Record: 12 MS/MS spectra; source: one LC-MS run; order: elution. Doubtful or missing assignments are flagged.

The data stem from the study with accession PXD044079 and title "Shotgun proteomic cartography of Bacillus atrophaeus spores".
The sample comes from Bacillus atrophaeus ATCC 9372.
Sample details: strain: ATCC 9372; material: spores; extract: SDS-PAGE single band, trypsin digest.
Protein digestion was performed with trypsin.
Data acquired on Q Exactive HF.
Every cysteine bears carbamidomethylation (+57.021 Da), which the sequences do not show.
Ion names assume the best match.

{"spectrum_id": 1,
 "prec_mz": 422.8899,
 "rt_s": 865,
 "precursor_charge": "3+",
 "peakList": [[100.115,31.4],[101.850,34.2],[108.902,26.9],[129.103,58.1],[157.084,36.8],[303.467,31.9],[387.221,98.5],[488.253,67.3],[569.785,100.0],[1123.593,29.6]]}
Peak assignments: 387.221 (y7^2); 488.253 (y9^2 +SD); 569.785 (y10^2 +Y)
Suggested sequence: KYSDLSGGQRR
Conf.: 90%

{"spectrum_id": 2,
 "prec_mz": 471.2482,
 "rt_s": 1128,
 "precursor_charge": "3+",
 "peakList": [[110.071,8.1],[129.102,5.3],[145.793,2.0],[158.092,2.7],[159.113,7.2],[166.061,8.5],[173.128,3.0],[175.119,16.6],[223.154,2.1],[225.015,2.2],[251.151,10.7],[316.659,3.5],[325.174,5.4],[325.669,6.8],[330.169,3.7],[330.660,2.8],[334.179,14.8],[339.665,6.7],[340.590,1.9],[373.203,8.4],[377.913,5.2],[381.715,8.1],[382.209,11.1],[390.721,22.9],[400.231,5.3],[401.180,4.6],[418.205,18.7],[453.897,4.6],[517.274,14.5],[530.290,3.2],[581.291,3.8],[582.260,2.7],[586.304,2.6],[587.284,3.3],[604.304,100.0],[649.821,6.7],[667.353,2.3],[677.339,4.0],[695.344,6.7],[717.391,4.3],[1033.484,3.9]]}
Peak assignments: 175.119 (y1 +R); 418.205 (y3 +QD); 517.274 (y4 +V); 604.304 (y5 +S); 717.391 (y6 +I); 1033.484 (y9 +DNS); 581.291 (y10^2 +K); 649.821 (y11^2 +H); 251.151 (b2 +IH); 695.344 (b6); 158.092 (y1-NH3); 401.180 (y3-NH3); 586.304 (y5-H2O); 587.284 (y5-NH3); 677.339 (b6-H2O); 339.665 (b6-NH3^2); 223.154 (a2); 667.353 (a6); 110.071 (imm H)
Suggested sequence: IHKDNSISVQDR
Conf.: 99%

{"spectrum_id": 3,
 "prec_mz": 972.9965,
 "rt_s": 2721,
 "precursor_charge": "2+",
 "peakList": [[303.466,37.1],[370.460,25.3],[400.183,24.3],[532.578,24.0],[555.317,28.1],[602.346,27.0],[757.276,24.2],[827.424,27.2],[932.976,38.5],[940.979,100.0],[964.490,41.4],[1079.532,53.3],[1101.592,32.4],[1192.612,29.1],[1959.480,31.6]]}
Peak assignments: 964.490 (y9); 1079.532 (y10 +D); 1192.612 (y11 +I)
Suggested sequence: NIGIM[+15.9949]AHIDAGKTTTTER
Conf.: 60%

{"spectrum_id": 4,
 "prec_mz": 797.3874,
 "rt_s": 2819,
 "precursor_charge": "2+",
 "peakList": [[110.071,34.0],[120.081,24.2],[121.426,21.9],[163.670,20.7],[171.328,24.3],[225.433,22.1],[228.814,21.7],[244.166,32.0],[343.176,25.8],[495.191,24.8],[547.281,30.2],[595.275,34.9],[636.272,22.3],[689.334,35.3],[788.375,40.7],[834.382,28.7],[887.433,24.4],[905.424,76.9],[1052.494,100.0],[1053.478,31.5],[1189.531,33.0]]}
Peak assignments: 547.281 (y4); 834.382 (y7 +TAD); 905.424 (y8 +A); 1052.494 (y9 +F); 1189.531 (y10 +H); 595.275 (y10^2); 689.334 (b6); 887.433 (y8-H2O); 788.375 (parent-H2O^2); 110.071 (imm H); 120.081 (imm F)
Suggested sequence: GVFTHFATADEKDR
Conf.: 90%

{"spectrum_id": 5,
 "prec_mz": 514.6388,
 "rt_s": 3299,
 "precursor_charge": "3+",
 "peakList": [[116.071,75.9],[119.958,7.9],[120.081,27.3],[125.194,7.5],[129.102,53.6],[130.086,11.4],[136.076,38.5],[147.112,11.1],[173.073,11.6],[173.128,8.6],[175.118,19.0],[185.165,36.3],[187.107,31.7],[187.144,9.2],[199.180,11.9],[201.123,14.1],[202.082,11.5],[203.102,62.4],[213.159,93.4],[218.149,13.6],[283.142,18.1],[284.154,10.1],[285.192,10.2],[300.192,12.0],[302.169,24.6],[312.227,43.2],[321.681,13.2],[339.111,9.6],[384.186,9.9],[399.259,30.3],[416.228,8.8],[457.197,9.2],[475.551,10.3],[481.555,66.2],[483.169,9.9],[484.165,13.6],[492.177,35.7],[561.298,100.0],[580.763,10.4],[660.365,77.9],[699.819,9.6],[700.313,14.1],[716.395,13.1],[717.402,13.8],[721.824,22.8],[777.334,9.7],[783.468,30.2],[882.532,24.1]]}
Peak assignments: 147.112 (y1 +K); 218.149 (y2 +A); 561.298 (y6); 660.365 (y7 +V); 285.192 (b3 +GKV); 783.468 (b9); 882.532 (b10 +V); 129.102 (y1-H2O); 130.086 (y1-NH3); 201.123 (y2-NH3); 321.681 (y7-H2O^2)
Suggested sequence: GKVTIIGGGVVGTNAAK
Conf.: 90%

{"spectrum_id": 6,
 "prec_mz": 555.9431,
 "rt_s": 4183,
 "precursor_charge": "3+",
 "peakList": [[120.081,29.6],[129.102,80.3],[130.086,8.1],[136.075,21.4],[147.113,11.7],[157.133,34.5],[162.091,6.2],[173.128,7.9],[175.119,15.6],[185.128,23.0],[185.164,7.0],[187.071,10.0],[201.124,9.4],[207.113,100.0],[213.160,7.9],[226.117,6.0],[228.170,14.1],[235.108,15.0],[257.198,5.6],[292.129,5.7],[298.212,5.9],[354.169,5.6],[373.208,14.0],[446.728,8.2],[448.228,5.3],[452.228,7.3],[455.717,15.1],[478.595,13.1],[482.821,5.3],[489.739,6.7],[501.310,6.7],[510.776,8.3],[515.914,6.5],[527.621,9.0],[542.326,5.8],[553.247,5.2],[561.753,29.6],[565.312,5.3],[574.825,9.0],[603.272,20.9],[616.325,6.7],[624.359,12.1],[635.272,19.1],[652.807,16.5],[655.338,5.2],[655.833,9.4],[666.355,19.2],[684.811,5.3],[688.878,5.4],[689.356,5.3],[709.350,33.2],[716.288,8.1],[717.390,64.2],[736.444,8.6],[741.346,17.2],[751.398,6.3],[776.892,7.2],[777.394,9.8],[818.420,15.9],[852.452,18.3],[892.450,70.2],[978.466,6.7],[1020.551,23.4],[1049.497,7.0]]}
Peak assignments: 175.119 (y1 +R); 455.717 (y7^2); 561.753 (y9^2 +PD); 635.272 (y10^2 +M[+15.9949]); 684.811 (y11^2 +V); 741.346 (y12^2 +L); 185.128 (b2 +AI); 298.212 (b3 +L); 553.247 (y9-NH3^2); 603.272 (y10-CH4SO^2); 652.807 (y11-CH4SO^2); 709.350 (y12-CH4SO^2); 157.133 (a2)
Suggested sequence: AILVM[+15.9949]PDTMSMERR
Conf.: 90%

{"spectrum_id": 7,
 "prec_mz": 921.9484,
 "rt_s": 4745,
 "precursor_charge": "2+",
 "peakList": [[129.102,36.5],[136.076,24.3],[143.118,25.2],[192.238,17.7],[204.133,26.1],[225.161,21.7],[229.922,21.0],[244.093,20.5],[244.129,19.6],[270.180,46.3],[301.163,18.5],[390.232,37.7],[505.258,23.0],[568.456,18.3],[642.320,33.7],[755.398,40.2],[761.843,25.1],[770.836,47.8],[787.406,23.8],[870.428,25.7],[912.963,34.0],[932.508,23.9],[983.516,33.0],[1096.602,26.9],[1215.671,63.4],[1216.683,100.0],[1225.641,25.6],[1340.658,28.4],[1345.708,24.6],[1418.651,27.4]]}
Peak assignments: 204.133 (y2 +GK); 390.232 (y4 +SV); 505.258 (y5 +D); 642.320 (y6 +H); 755.398 (y7 +L); 870.428 (y8 +D); 983.516 (y9 +L); 1096.602 (y10 +L); 1225.641 (y11 +E); 1340.658 (y12 +D); 244.129 (b2 +KD); 770.836 (b13^2); 129.102 (y1-H2O); 761.843 (b13-H2O^2); 244.093 (int(QD))
Suggested sequence: KDMQDELLDLHDSVGK
Conf.: 99%

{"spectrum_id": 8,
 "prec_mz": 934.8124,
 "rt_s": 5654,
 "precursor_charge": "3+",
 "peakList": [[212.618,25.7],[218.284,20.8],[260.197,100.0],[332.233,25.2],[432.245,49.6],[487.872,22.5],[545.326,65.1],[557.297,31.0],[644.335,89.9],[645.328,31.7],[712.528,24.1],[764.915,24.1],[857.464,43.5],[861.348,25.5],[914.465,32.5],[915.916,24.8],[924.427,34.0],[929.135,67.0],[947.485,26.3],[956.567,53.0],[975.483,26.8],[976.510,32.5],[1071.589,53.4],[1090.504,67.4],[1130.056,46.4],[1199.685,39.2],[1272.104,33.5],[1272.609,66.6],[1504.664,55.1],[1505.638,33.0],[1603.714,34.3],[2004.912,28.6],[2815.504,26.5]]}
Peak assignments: 260.197 (y2 +LK); 432.245 (y4 +GD); 545.326 (y5 +I); 956.567 (y9); 1071.589 (y10 +D); 1199.685 (y11 +K); 914.465 (y17^2); 557.297 (b5); 644.335 (b6 +S); 975.483 (b9 +PSF); 1090.504 (b10 +D); 1504.664 (b14); 1603.714 (b15 +V); 1272.104 (b24^2); 947.485 (a9); 929.135 (parent-NH3^3); 1272.609 (b24^2 isotope)
Suggested sequence: RSEIASPSFDGQNDVKDGQLIIGDLK
Conf.: 90%

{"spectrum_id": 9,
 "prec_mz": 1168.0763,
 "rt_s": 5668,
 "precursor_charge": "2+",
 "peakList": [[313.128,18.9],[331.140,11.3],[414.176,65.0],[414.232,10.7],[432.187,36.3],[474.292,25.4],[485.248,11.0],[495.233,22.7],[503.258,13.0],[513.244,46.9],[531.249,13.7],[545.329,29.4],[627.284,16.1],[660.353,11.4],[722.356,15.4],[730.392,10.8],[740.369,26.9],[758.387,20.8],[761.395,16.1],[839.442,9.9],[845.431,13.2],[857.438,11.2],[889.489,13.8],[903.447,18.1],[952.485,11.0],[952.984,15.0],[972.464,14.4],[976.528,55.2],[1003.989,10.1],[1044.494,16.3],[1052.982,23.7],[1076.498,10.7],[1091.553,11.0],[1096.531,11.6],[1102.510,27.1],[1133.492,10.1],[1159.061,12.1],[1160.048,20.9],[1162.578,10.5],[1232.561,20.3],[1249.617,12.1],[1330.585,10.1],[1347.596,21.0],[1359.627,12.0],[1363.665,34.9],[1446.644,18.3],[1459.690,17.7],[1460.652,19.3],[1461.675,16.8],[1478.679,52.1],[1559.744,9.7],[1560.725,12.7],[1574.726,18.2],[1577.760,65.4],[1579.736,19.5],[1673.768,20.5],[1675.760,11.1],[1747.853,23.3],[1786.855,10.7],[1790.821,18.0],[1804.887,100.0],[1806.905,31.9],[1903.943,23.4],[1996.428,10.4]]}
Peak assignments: 474.292 (y4); 545.329 (y5 +A); 660.353 (y6 +D); 761.395 (y7 +T); 889.489 (y8 +K); 976.528 (y9 +S); 1091.553 (y10 +D); 1162.578 (y11 +A); 1249.617 (y12 +S); 1363.665 (y13 +N); 1478.679 (y14 +D); 1577.760 (y15 +V); 1747.853 (y17 +GI); 1804.887 (y18 +G); 1903.943 (y19 +V); 952.485 (y19^2); 331.140 (b3 +GSW); 432.187 (b4 +T); 531.249 (b5 +V); 758.387 (b8 +GGI); 857.438 (b9 +V); 972.464 (b10 +D); 1359.627 (b14); 1446.644 (b15 +S); 1574.726 (b16 +K); 1675.760 (b17 +T); 1790.821 (b18 +D); 1052.982 (b21^2 +AKD); 1102.510 (b22^2 +V); 1461.675 (y14-NH3); 1559.744 (y15-H2O); 1560.725 (y15-NH3); 1786.855 (y18-H2O); 313.128 (b3-H2O); 414.176 (b4-H2O); 513.244 (b5-H2O); 627.284 (b7-H2O); 740.369 (b8-H2O); 839.442 (b9-H2O); 1044.494 (b21-NH3^2); 503.258 (a5); 1159.061 (parent-H2O^2); 414.232 (int(AKDV)); 952.984 (y19^2 isotope)
Suggested sequence: GSWTVGGIVDNSADSKTDAKDVI
Conf.: 99%

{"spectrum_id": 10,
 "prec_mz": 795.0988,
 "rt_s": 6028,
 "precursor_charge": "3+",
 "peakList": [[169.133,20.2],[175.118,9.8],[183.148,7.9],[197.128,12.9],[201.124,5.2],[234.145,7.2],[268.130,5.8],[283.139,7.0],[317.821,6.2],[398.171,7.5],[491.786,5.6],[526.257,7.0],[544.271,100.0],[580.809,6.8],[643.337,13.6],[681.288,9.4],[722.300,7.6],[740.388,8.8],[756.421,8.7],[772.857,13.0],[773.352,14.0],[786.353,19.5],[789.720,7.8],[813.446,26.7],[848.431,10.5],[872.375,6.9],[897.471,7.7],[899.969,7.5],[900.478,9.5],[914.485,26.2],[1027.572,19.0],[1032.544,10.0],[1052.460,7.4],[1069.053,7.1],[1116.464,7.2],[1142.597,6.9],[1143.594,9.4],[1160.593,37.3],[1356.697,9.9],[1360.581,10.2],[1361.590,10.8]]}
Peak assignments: 544.271 (y5); 643.337 (y6 +V); 756.421 (y7 +L); 813.446 (y8 +G); 914.485 (y9 +T); 1027.572 (y10 +I); 1032.544 (b9); 1160.593 (b10 +Q); 580.809 (b10^2); 1356.697 (b12 +PV); 526.257 (y5-H2O); 897.471 (y9-NH3); 900.478 (b8-NH3); 1142.597 (b10-H2O); 169.133 (int(PV-CO)); 197.128 (int(PV)); 283.139 (int(PGQ)); 1143.594 (b10-H2O isotope)
Suggested sequence: KVVVDVNYDQPVITGLVPGQDK
Conf.: 90%

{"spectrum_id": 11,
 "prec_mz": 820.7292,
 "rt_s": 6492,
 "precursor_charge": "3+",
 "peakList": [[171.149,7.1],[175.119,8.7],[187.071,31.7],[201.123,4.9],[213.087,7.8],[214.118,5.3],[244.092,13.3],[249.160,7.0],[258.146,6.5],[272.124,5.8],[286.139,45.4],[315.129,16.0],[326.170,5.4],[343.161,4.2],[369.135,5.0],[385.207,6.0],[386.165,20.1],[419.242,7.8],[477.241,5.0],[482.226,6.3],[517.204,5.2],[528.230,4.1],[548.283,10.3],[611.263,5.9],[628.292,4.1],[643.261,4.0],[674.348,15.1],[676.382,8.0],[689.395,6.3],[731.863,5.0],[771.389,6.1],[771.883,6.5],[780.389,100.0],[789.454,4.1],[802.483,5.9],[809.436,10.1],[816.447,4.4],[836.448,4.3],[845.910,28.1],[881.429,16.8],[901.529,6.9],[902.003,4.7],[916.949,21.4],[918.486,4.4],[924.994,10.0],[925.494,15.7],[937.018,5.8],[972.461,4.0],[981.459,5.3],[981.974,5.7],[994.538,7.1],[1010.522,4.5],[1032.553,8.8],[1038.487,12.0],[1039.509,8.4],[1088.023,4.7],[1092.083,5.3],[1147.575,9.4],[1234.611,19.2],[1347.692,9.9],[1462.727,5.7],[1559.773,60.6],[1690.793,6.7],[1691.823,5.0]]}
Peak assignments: 175.119 (y1 +R); 419.242 (y3 +LM); 548.283 (y4 +E); 676.382 (y5 +K); 1032.553 (y8 +DQL); 1147.575 (y9 +D); 1234.611 (y10 +S); 1347.692 (y11 +L); 674.348 (y11^2); 1462.727 (y12 +D); 731.863 (y12^2); 1559.773 (y13 +P); 780.389 (y13^2); 845.910 (y14^2 +M); 881.429 (y15^2 +A); 916.949 (y16^2 +A); 981.459 (y17^2 +E); 1038.487 (y18^2 +N); 1088.023 (y19^2 +V); 187.071 (b2 +GE); 286.139 (b3 +V); 385.207 (b4 +V); 628.292 (b6 +NE); 771.389 (y13-H2O^2); 771.883 (y13-NH3^2); 972.461 (y17-H2O^2); 482.226 (b5-NH3); 611.263 (b6-NH3); 258.146 (a3); 201.123 (int(LS)); 213.087 (int(PD)); 214.118 (int(VN)); 244.092 (int(NE)); 272.124 (int(EAA)); 315.129 (int(NEA)); 326.170 (int(PDL)); 343.161 (int(VNE)); 386.165 (int(NEAA)); 528.230 (int(PDLSD))
Suggested sequence: GEVVNEAAMPDLSDDQLKELMR
Conf.: 99%

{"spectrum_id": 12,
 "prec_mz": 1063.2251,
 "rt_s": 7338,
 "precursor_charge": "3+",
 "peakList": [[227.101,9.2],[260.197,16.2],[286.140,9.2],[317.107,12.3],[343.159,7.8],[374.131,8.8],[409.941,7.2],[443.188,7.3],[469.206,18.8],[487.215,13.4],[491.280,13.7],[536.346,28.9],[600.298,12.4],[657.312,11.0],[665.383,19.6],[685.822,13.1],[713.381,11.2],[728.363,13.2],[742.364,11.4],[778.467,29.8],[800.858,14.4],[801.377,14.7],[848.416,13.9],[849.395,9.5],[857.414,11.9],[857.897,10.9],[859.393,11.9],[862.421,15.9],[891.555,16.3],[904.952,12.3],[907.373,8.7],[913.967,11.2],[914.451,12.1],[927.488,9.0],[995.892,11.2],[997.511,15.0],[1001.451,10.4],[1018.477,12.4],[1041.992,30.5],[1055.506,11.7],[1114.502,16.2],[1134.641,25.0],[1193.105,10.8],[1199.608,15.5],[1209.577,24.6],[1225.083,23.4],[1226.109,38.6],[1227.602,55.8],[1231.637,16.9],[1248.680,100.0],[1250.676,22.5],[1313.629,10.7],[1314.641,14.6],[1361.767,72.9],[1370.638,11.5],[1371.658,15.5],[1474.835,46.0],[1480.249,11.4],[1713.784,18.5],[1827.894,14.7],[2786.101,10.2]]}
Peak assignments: 260.197 (y2 +LK); 536.346 (y4 +YI); 665.383 (y5 +E); 778.467 (y6 +L); 891.555 (y7 +I); 1134.641 (y9 +DQ); 1248.680 (y10 +N); 1361.767 (y11 +I); 1474.835 (y12 +L); 1231.637 (y22^2); 1001.451 (b8); 1114.502 (b9 +L); 1227.602 (b10 +I); 1314.641 (b11 +S); 1371.658 (b12 +G); 800.858 (b15^2 +GDG); 1713.784 (b16 +L); 857.414 (b16^2); 913.967 (b17^2 +L); 1209.577 (b10-H2O); 848.416 (b16-H2O^2); 904.952 (b17-H2O^2); 1199.608 (a10); 227.101 (int(PE)); 286.140 (int(DGL)); 317.107 (int(SGGD)); 343.159 (int(IND))
Suggested sequence: ETPEIRDCLISGGDGLLINDQILEYILK
Conf.: 99%